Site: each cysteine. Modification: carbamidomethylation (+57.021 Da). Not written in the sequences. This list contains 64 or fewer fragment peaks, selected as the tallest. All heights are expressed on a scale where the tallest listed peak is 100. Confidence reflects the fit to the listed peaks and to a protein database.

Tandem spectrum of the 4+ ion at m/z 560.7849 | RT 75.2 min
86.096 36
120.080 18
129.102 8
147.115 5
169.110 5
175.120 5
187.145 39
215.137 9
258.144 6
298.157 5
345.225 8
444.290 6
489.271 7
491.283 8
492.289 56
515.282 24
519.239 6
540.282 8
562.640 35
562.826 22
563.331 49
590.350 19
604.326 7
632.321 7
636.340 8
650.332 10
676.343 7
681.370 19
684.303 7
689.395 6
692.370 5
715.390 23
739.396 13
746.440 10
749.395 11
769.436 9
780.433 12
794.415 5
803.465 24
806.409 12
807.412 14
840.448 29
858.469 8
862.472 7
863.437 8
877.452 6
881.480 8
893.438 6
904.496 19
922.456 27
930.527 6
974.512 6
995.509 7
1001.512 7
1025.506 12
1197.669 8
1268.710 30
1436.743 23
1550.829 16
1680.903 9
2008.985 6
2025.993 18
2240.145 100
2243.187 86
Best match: TLQIDDKTYHYFSLPEAAK [very likely]
Mods: none; Formula: C103H154N24O32; Calculated mass: 2239.1161 Da; Bond coverage: 5 of 18; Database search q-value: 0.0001; Measured neutral mass: 2239.110 Da; Order not fixed by the main ion series: T1-L2, Q3-Y11, S13-L14, P15-A18
Matched peaks: 86.096 imm(L/I) | 120.080 imm(F) | 129.102 y1-H2O | 147.115 y1 | 187.145 a2 | 215.137 b2 | 258.144 y5++ | 515.282 y5 | 715.390 y7 | 862.472 y8 | 863.437 b14++ | 2008.985 y17-NH3 | 2025.993 y17

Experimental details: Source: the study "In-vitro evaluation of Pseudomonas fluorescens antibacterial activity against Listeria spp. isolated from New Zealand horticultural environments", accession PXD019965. Biological source: Pseudomonas fluorescens. Cultures grown 24 h in BHI broth, pelleted; whole-cell lysates urea-denatured, cysteines alkylated with iodoacetamide, trypsin digested; nanoLC-MS/MS on TripleTOF 6600 with information-dependent acquisition, ProteinPilot search against UniProt P. fluorescens. Experimental condition: material: cells; medium: BHI broth; time: 24 h growth; extract: whole-cell lysate, tryptic digest. Proteolysis was carried out with trypsin. Note that the instrument was TripleTOF 6600.